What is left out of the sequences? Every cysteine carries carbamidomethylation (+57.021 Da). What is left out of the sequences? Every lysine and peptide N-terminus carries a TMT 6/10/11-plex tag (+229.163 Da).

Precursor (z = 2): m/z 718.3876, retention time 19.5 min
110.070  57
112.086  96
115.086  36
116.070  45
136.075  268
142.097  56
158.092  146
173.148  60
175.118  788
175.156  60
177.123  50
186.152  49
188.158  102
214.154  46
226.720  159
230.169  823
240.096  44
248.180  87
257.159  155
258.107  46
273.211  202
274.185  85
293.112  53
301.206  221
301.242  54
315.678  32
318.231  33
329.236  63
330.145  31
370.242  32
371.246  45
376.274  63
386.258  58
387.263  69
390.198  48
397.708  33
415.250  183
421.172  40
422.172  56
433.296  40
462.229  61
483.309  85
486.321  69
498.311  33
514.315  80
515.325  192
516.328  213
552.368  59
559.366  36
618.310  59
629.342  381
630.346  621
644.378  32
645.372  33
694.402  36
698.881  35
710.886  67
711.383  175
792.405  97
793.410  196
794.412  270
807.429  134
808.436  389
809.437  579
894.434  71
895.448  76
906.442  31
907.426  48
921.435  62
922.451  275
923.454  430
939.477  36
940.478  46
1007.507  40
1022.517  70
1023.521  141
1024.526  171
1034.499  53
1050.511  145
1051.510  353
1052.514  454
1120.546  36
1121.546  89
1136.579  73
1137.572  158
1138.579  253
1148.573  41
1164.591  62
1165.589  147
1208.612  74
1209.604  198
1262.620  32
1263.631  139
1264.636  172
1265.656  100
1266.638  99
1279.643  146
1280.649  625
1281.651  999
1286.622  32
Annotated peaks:
- y1 +R, 175.118
- y2 +V, 274.185
- y3 +I, 387.263
- y4 +Q, 515.325
- y5 +E, 644.378
- y6 +Y, 807.429
- y7 +D, 922.451
- b1 +A, 301.206
- b2 +N, 415.250
- b3 +V, 514.315
- b4 +D, 629.342
- b5 +Y, 792.405
- b6 +E, 921.435
- y1-17, 158.092
- y2-17, 257.159
- y3-17, 370.242
- a1, 273.211
- a3, 486.321
- internal YEQ, 421.172
- imm. R-17, 112.086
- imm. Y, 136.075
- tag ion, 230.169
Possible peptides:
* ANVDYEQIVR	99%
PTMs: only the fixed ones
Precursor error: -4.4 ppm
Share of listed intensity explained: 31%
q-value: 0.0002
Source protein: S-adenosylmethionine synthase 4 (METK4, Q9LUT2)
Location: 61-70
Protein's organism: Arabidopsis thaliana
Order not fixed by the main ion series: none

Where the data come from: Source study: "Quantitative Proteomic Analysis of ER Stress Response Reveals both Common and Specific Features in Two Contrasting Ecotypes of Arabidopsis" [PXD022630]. This sample is of Arabidopsis thaliana origin. Sample conditions: material: whole seedlings. The digestion used trypsin. Instrument: Q Exactive, HCD.